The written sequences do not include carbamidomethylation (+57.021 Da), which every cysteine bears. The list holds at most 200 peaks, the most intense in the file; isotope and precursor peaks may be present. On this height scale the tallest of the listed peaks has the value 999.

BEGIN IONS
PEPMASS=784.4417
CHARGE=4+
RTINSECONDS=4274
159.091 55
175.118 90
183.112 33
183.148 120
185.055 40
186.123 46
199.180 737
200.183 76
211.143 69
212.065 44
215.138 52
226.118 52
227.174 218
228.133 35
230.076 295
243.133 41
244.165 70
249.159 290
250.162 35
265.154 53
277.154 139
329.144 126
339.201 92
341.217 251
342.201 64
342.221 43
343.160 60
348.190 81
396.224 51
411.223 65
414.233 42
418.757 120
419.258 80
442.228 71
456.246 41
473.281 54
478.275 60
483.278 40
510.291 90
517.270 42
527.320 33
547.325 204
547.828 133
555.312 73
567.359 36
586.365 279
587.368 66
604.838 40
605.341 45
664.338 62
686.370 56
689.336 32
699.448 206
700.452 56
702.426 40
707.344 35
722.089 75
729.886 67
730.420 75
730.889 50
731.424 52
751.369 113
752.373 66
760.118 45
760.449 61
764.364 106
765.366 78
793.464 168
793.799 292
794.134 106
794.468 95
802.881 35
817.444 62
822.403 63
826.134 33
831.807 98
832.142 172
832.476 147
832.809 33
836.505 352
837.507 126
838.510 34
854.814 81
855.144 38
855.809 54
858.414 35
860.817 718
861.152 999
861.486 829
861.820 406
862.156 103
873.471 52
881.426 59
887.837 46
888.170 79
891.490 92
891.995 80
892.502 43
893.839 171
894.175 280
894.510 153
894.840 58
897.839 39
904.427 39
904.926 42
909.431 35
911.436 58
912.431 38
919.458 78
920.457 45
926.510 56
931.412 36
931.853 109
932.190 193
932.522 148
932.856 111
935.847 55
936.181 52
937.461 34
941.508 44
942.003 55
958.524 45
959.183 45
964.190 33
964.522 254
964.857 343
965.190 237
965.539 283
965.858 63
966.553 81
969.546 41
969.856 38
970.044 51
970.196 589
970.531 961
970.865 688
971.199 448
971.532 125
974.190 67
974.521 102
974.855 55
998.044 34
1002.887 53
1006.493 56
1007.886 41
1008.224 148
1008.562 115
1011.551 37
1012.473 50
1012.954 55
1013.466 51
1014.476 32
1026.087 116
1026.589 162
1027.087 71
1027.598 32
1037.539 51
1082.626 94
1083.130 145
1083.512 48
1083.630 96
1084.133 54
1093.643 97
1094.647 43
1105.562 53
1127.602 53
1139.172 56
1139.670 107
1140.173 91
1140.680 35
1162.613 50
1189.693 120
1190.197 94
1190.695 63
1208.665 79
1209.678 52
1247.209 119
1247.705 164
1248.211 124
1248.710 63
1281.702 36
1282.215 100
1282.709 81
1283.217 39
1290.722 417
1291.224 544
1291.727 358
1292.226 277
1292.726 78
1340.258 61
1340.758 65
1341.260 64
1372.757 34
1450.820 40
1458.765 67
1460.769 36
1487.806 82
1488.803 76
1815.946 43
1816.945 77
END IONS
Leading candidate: LIDNVSDTLILRPLISYDKEHIINLAR (confidence 99%)
Mods: none
Elemental formula: C141H236N38O42
Theoretical neutral mass: 3133.7499 Da
Error: -3.9 ppm
Share of listed intensity explained: 72%
Observed mass: 3133.738 Da
Explained peaks: 175.118 y1, 473.281 y4, 586.365 y5, 699.448 y6, 836.505 y7, 418.757 y7++, 483.278 y8++, 1093.643 y9, 547.325 y9++, 1208.665 y10, 604.838 y10++, 686.370 y11++, 1458.765 y12, 729.886 y12++, 891.490 y15++, 969.546 y16++, 1026.087 y17++, 1082.626 y18++, 722.089 y18+++, 1139.172 y19++, 1189.693 y20++, 793.464 y20+++, 1247.209 y21++, 831.807 y21+++, 1290.722 y22++, 860.817 y22+++, 1340.258 y23++, 893.839 y23+++, 931.853 y24+++, 970.196 y25+++, 1007.886 y26+++, 227.174 b2, 342.201 b3, 456.246 b4, 555.312 b5, 858.414 b8, 1450.820 b13, 1282.215 y22-NH3++, 199.180 a2, 527.320 a5, 183.148 internal-PL-CO, 211.143 internal-PL, 215.138 internal-TL, 228.133 internal-IN, 230.076 internal-DN, 329.144 internal-DNV, 341.217 internal-IIN, 343.160 internal-IDN, 442.228 internal-IDNV, 478.275 internal-HIIN, 200.183 a2 M+1, 342.221 internal-IIN M+1, 419.258 y7++ M+1, 547.828 y9++ M+1, 587.368 y5 M+1, 605.341 y10++ M+1, 700.452 y6 M+1, 793.799 y20+++ M+1, 794.134 y20+++ M+2, 794.468 y20+++ M+3, 832.142 y21+++ M+1, 832.476 y21+++ M+2, 832.809 y21+++ M+3, 837.507 y7 M+1, 838.510 y7 M+2, 861.152 y22+++ M+1, 861.486 y22+++ M+2, 861.820 y22+++ M+3, 891.995 y15++ M+1, 892.502 y15++ M+2, 894.175 y23+++ M+1, 894.510 y23+++ M+2, 894.840 y23+++ M+3, 932.190 y24+++ M+1, 932.522 y24+++ M+2, 932.856 y24+++ M+3, 970.044 y16++ M+1, 970.531 y25+++ M+1, 970.865 y25+++ M+2, 971.199 y25+++ M+3, 1026.589 y17++ M+1, 1027.087 y17++ M+2, 1027.598 y17++ M+3, 1083.130 y18++ M+1, 1083.630 y18++ M+2, 1084.133 y18++ M+3, 1094.647 y9 M+1, 1139.670 y19++ M+1, 1140.173 y19++ M+2, 1140.680 y19++ M+3, 1190.197 y20++ M+1, 1190.695 y20++ M+2, 1209.678 y10 M+1, 1247.705 y21++ M+1, 1248.211 y21++ M+2, 1248.710 y21++ M+3, 1282.709 y22-NH3++ M+1, 1283.217 y22-NH3++ M+2, 1291.224 y22++ M+1, 1291.727 y22++ M+2, 1292.226 y22++ M+3, 1340.758 y23++ M+1, 1341.260 y23++ M+2

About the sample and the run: Peptides were generated by digestion with trypsin. Mass spectrometer: Orbitrap Fusion Lumos. Fragmentation method: HCD.